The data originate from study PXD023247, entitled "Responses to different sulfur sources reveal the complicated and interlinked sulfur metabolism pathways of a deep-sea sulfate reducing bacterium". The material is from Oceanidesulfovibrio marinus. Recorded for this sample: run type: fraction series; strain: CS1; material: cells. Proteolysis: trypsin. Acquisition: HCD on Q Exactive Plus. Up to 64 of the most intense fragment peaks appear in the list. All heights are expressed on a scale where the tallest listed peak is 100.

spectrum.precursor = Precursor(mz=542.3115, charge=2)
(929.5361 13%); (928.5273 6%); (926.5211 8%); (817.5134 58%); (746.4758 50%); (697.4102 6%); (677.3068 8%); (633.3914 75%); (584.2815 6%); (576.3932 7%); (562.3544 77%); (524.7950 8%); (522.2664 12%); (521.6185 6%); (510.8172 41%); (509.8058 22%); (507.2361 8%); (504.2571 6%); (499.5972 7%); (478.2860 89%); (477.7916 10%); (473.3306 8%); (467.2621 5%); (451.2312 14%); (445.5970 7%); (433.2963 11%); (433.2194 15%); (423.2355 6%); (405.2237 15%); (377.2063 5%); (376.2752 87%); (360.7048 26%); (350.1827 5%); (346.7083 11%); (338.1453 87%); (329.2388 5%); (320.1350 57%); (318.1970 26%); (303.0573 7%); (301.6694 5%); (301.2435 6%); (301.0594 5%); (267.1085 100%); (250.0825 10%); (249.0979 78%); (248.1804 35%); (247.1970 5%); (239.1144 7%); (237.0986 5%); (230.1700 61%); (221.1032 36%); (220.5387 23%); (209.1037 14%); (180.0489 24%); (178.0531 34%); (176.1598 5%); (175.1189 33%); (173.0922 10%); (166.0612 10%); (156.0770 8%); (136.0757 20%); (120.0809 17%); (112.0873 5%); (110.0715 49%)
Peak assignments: [(376.2752, "y(1)"), (562.3544, "y(2)"), (633.3914, "y(3)"), (746.4758, "y(4)"), (817.5134, "y(5)"), (477.7916, "y(6)^2"), (267.1085, "b(2)"), (338.1453, "b(3)"), (451.2312, "b(4)"), (522.2664, "b(5)"), (249.0979, "b(2)-H2O"), (320.1350, "b(3)-H2O"), (433.2194, "b(4)-H2O"), (504.2571, "b(5)-H2O"), (239.1144, "a(2)"), (423.2355, "a(4)"), (209.1037, "HA internal"), (110.0715, "immonium H"), (230.1700, "intact tag")]
Peptide: EHALAWK(+229.16)
Confidence: very high
PTMs: a TMT 6/10/11-plex tag on K7
Chemical formula: C48[13C]4H79N12[15N]O12
Monoisotopic mass: 1082.6076 Da
Precursor mass error: +0.8 ppm
Share of listed intensity explained: 57%
Protein: Phosphoribosylamine--glycine ligase (purD, A0ABX6NHR4)
Observed mass: 1082.608 Da
Order not fixed by the main ion series: none